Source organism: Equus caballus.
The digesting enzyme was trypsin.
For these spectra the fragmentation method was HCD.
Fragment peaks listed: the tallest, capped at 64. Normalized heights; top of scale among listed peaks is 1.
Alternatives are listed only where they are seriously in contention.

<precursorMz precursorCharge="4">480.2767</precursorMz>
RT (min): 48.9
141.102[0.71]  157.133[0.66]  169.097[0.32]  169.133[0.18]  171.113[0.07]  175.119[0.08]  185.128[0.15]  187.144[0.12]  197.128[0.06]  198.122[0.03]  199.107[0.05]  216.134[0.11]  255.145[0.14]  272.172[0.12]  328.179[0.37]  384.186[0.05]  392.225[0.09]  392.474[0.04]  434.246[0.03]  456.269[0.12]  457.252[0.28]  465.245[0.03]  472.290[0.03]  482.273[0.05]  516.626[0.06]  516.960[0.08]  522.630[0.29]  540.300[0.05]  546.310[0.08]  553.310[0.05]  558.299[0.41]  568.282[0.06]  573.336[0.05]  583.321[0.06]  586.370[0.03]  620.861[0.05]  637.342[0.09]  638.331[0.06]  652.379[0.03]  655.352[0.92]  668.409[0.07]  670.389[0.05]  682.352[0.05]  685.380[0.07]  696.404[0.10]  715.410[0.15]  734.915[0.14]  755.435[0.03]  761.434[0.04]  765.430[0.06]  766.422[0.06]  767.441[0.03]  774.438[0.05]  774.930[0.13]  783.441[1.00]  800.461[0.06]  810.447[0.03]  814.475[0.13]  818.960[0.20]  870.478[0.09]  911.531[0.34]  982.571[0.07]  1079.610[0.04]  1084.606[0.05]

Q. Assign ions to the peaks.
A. {"141.102": "int. PA-CO", "157.133": "a2", "169.097": "int. PA", "169.133": "int. PV-CO", "171.113": "int. PT-CO", "175.119": "y1", "185.128": "b2", "197.128": "int. PV", "198.122": "int. SK-H2O", "199.107": "int. PT", "216.134": "int. SK", "255.145": "y2-NH3", "272.172": "y2", "328.179": "y6 2+", "384.186": "int. PTGQ", "392.225": "y7 2+", "434.246": "y16 4+", "457.252": "y4", "482.273": "int. PVER", "522.630": "y14 3+", "546.310": "y15 3+", "558.299": "y5", "583.321": "int. PVERT", "620.861": "y11 2+", "637.342": "y6-H2O", "638.331": "y6-NH3", "655.352": "y6", "685.380": "y12 2+", "696.404": "int. PVERTI", "734.915": "y13 2+", "765.430": "y7-H2O", "766.422": "y7-NH3", "774.438": "y14-H2O 2+", "774.930": "y14-NH3 2+", "783.441": "y7", "810.447": "y15-NH3 2+", "818.960": "y15 2+", "870.478": "y8", "1084.606": "y10"}

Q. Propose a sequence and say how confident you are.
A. ALPAPVERTISKPTGQPR
Assignment confidence: high, 99%